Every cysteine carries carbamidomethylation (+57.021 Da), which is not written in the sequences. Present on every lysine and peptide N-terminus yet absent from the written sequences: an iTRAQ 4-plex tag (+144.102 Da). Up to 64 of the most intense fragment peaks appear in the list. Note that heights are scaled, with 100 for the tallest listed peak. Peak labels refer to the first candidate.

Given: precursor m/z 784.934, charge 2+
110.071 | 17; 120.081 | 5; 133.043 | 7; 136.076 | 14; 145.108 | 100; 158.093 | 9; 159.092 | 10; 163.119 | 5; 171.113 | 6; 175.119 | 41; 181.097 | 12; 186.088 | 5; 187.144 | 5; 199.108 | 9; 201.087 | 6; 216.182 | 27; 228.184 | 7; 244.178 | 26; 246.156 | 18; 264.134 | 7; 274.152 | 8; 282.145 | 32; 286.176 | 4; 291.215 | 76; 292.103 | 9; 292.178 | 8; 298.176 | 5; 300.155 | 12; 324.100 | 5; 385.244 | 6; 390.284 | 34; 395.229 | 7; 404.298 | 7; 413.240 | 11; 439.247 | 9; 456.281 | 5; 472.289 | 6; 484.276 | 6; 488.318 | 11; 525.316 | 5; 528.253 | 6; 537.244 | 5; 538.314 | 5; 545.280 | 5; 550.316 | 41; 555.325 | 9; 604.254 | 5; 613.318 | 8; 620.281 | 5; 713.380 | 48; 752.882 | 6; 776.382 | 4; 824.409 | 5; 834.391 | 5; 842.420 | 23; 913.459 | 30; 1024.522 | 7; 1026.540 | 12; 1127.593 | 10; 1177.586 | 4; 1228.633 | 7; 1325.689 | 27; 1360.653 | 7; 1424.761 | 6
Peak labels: 133.04 is C(cam) immonium | 136.08 is Y immonium | 145.11 is tag ion | 171.11 is int. PT-CO | 181.10 is int. PT-H2O | 199.11 is int. PT | 201.09 is int. AE | 216.18 is a1 | 244.18 is b1 | 282.15 is int. PTT-H2O | 286.18 is int. TLA | 291.22 is y1 | 300.16 is int. PTT | 324.10 is int. YC | 390.28 is y2 | 413.24 is int. PTTL | 484.28 is int. PTTLA | 525.32 is b4-H2O | 550.32 is y3 | 613.32 is int. PTTLAE | 713.38 is y4 | 824.41 is y5-H2O | 842.42 is y5 | 913.46 is y6 | 1026.54 is y7 | 1127.59 is y8 | 1228.63 is y9 | 1325.69 is y10
Call: VPTTLAEYCVK - secure
Modifications: only the fixed ones; Molecular formula: C65[13C]6H117N15[15N]2O20S; Calculated mass: 1567.8524 Da; Explained intensity: 68%

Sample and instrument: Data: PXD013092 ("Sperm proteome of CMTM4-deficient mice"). Sample origin: Mus musculus. Sample details: material: sperm; itraq mix: Cmtm4 knockout and wild type. The protein sample was treated with trypsin for digestion. Recorded on Q Exactive.